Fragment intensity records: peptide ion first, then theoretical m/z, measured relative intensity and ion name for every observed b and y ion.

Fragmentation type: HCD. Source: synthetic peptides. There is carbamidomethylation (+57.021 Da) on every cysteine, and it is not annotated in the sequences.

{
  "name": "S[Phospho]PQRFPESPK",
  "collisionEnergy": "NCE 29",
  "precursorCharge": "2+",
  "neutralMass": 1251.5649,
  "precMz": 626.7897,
  "peak_list": {"147.113": [0.04, "y1"], "244.166": [0.37, "y2"], "331.198": [0.21, "y3"], "430.735": [0.02, "y7 2+"], "460.240": [0.01, "y4"], "494.764": [0.16, "y8 2+"], "543.291": [1.00, "y9 2+"], "549.218": [0.03, "b4"], "553.737": [0.02, "b9 2+"], "557.293": [0.10, "y5"], "696.286": [0.03, "b5"], "704.361": [0.06, "y6"], "860.462": [0.09, "y7"], "922.382": [0.04, "b7"], "988.521": [0.02, "y8"], "1009.414": [0.09, "b8"]}
}

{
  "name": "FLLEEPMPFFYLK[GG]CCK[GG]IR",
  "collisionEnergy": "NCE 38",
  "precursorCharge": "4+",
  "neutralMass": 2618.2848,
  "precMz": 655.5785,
  "peak_list": {"175.119": [0.41, "y1"], "261.160": [0.43, "b2"], "288.203": [0.09, "y2"], "374.244": [0.08, "b3"], "503.286": [0.16, "b4"], "530.341": [0.17, "y3"], "546.774": [0.20, "y6 2+"], "587.297": [0.07, "y11 3+"], "603.316": [0.14, "y7 2+"], "632.329": [0.21, "b5"], "684.847": [0.16, "y8 2+"], "690.372": [0.35, "y4"], "729.382": [0.17, "b6"], "758.382": [0.15, "y9 2+"], "831.916": [0.08, "y10 2+"], "850.402": [1.00, "y5"], "860.422": [0.09, "b7"], "880.442": [0.35, "y11 2+"], "994.489": [0.06, "y13 2+"], "1092.540": [0.65, "y6"], "1205.624": [0.40, "y7"], "1368.688": [0.30, "y8"], "1515.756": [0.09, "y9"]}
}

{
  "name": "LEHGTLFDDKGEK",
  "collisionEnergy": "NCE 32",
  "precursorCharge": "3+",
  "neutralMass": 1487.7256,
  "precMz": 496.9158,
  "peak_list": {"147.113": [0.30, "y1"], "167.092": [0.01, "y3 2+"], "231.140": [0.15, "y4 2+"], "243.134": [0.20, "b2"], "276.155": [0.05, "y2"], "288.653": [0.63, "y5 2+"], "333.177": [0.53, "y3"], "346.167": [0.10, "y6 2+"], "380.193": [0.27, "b3"], "419.701": [0.24, "y7 2+"], "437.214": [0.07, "b4"], "461.272": [0.41, "y4"], "476.243": [0.11, "y8 2+"], "538.262": [0.50, "b5"], "555.277": [0.24, "y10 2+"], "576.299": [0.46, "y5"], "623.807": [0.76, "y11 2+"], "651.346": [0.45, "b6"], "671.817": [0.02, "b12 2+"], "688.328": [0.08, "y12 2+"], "691.326": [1.00, "y6"], "798.414": [0.06, "b7"], "838.394": [0.63, "y7"], "913.441": [0.12, "b8"], "951.478": [0.16, "y8"], "1028.468": [0.03, "b9"], "1052.526": [0.07, "y9"], "1109.547": [0.24, "y10"]}
}

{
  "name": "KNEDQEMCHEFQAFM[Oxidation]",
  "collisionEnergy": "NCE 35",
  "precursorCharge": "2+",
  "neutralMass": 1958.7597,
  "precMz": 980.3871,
  "peak_list": {"166.053": [1.00, "y1"], "243.145": [0.12, "b2"], "313.122": [0.75, "y2"], "372.188": [0.12, "b3"], "384.159": [0.14, "y3"], "487.215": [0.28, "b4"], "512.217": [0.05, "y4"], "586.727": [0.20, "b9 2+"], "615.273": [0.05, "b5"], "651.248": [0.56, "b10 2+"], "659.286": [0.04, "y5"], "724.782": [0.30, "b11 2+"], "744.316": [0.10, "b6"], "788.811": [0.27, "b12 2+"], "824.330": [0.18, "b13 2+"], "859.318": [0.02, "y13 2+"], "875.356": [0.12, "b7"], "897.864": [0.04, "b14 2+"], "925.387": [0.04, "y7"], "1035.387": [0.12, "b8"], "1085.418": [0.02, "y8"], "1172.446": [0.08, "b9"], "1301.489": [0.08, "b10"], "1448.557": [0.05, "b11"]}
}

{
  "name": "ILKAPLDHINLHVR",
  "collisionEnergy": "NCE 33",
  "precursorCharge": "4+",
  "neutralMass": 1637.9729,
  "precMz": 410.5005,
  "peak_list": {"175.119": [0.60, "y1"], "206.127": [0.07, "y3 2+"], "227.175": [0.11, "b2"], "262.669": [0.02, "y4 2+"], "274.187": [0.24, "y2"], "296.848": [0.06, "b8 3+"], "319.690": [0.04, "y5 2+"], "376.239": [0.06, "b7 2+"], "405.232": [0.33, "y10 3+"], "411.246": [0.41, "y3"], "426.307": [0.07, "b4"], "428.911": [0.01, "y11 3+"], "444.769": [0.50, "b8 2+"], "471.609": [0.07, "y12 3+"], "502.275": [0.41, "y8 2+"], "524.330": [0.22, "y4"], "558.332": [0.02, "b10 2+"], "558.817": [0.32, "y9 2+"], "607.344": [1.00, "y10 2+"], "638.373": [0.98, "y5"], "642.862": [0.53, "y11 2+"], "706.910": [0.04, "y12 2+"], "751.471": [0.54, "b7"], "888.530": [0.28, "b8"], "1003.543": [0.23, "y8"], "1116.627": [0.09, "y9"], "1213.680": [0.01, "y10"]}
}

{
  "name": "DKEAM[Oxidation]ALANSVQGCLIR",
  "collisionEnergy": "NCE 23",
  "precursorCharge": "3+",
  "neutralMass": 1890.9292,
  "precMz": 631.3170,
  "peak_list": {"175.119": [0.08, "y1"], "244.129": [0.02, "b2"], "288.203": [0.04, "y2"], "331.644": [0.01, "b6 2+"], "373.703": [0.10, "y6 2+"], "388.186": [0.04, "b7 2+"], "401.287": [0.03, "y3"], "423.237": [0.05, "y7 2+"], "423.705": [0.02, "b8 2+"], "444.209": [0.02, "b4"], "466.753": [0.02, "y8 2+"], "480.726": [0.05, "b9 2+"], "523.774": [0.04, "y9 2+"], "524.242": [0.28, "b10 2+"], "559.293": [0.02, "y10 2+"], "561.318": [0.06, "y4"], "573.777": [0.05, "b11 2+"], "591.244": [0.04, "b5"], "618.339": [0.51, "y5"], "637.806": [0.03, "b12 2+"], "662.281": [0.09, "b6"], "666.317": [0.02, "b13 2+"], "746.398": [1.00, "y6"], "760.390": [0.01, "y14 2+"], "775.365": [0.14, "b7"], "802.874": [0.02, "b15 2+"], "845.466": [0.12, "y7"], "846.403": [0.12, "b8"], "932.498": [0.07, "y8"], "960.445": [0.05, "b9"], "1046.541": [0.05, "y9"], "1047.478": [0.13, "b10"], "1117.578": [0.03, "y10"], "1146.546": [0.05, "b11"]}
}

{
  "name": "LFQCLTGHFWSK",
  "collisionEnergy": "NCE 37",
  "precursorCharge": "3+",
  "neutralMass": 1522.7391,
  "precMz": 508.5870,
  "peak_list": {"147.113": [0.41, "y1"], "234.145": [1.00, "y2"], "261.160": [0.25, "b2"], "352.679": [0.16, "y5 2+"], "381.190": [0.11, "y6 2+"], "389.218": [0.04, "b3"], "420.224": [0.78, "y3"], "431.714": [0.20, "y7 2+"], "488.256": [0.08, "y8 2+"], "567.293": [0.79, "y4"], "689.324": [0.03, "b11 2+"], "704.352": [0.27, "y5"], "761.373": [0.62, "y6"], "862.421": [0.90, "y7"], "975.505": [0.43, "y8"], "1135.535": [0.39, "y9"]}
}